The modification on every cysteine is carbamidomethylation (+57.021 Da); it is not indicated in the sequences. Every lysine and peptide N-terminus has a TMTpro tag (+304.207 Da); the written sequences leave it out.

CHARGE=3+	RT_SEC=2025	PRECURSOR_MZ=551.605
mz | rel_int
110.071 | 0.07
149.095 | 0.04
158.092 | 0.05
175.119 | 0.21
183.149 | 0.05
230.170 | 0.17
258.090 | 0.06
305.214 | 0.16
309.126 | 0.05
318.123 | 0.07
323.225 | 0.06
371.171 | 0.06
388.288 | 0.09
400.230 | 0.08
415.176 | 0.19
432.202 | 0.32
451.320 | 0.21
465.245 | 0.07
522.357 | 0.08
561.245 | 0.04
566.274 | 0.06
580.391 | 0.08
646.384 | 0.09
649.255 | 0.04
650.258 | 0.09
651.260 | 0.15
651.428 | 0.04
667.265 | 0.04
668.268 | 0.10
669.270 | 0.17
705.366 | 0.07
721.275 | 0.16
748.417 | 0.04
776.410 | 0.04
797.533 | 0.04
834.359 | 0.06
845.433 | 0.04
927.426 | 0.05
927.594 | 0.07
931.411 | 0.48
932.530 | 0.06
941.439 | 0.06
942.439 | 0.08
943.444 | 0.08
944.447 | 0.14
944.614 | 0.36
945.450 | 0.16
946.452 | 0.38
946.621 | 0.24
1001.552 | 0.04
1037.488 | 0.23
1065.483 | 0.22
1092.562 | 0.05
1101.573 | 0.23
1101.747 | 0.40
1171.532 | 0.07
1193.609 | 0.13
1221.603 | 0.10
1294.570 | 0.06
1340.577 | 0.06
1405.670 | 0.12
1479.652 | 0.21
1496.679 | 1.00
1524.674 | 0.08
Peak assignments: y1 +R 175.119, y3 +PC 432.202, y4 +E 561.245, y5 +C 721.275, y6 +I 834.359, y7 +P 931.411, b1 +C 465.245, b5 932.530, b6 +C 1092.562, b7 +E 1221.603, y1-NH3 158.092, y2-NH3 318.123, y3-NH3 415.176, y9-NH3 1171.532, b3-NH3 705.366, a7 1193.609, whole tag 305.214
Possible peptides:
  CTRPICEPCR (99%)
Modified residues: only the fixed ones
Elemental formula: C60[13C]7H114N20[15N]2O20S3
Monoisotopic mass: 1651.7917 Da
Backbone bonds with an ion: 7 of 9
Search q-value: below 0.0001
Observed mass: 1651.793 Da
Order not fixed by the main ion series: T2-R3, P8-C9

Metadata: Sample: Mus musculus. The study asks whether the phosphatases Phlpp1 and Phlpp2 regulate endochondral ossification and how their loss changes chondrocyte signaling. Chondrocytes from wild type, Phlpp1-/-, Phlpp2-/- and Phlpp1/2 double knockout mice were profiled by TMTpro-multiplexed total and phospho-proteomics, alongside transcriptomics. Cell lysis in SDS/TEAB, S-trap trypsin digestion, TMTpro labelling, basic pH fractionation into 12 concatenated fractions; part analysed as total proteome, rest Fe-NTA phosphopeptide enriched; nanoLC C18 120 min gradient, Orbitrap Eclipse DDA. Conditions of this sample: material: chondrocytes; extract: total protein (unenriched); fraction: 09. The protein sample was treated with trypsin for digestion.